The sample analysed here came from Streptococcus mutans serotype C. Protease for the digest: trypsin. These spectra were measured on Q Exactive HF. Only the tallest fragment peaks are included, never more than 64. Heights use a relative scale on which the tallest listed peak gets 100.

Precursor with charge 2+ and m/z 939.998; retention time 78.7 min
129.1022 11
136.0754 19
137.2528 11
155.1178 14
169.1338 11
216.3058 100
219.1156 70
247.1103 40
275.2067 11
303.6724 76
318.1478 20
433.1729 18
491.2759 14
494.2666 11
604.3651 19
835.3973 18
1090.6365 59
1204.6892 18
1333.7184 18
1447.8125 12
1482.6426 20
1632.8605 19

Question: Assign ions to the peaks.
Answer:
ion	m/z
y2 +KK	275.2067
y4 +TD	491.2759
y5 +I	604.3651
y9	1090.6365
y10 +N	1204.6892
y11 +E	1333.7184
y14 +ADL	1632.8605
b2 +M(ox)V	247.1103
b3 +A	318.1478
b4 +D	433.1729
y1-H2O	129.1022
a2	219.1156
imm(Y)	136.0754

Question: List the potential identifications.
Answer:
1. M(ox)VADLENPYLLITDKK	99%

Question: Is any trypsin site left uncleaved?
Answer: Yes, 1; the enzyme did not cut after K15.

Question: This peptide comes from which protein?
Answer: Chaperonin GroEL (groEL, Q8CWW6), residues 209 to 224.

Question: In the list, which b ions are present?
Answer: b2, b3 and b4.

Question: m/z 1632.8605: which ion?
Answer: The peak at m/z 1632.8605 is the ion y14, which here means the last 14 residues (ADLENPYLLITDKK), charge 1+.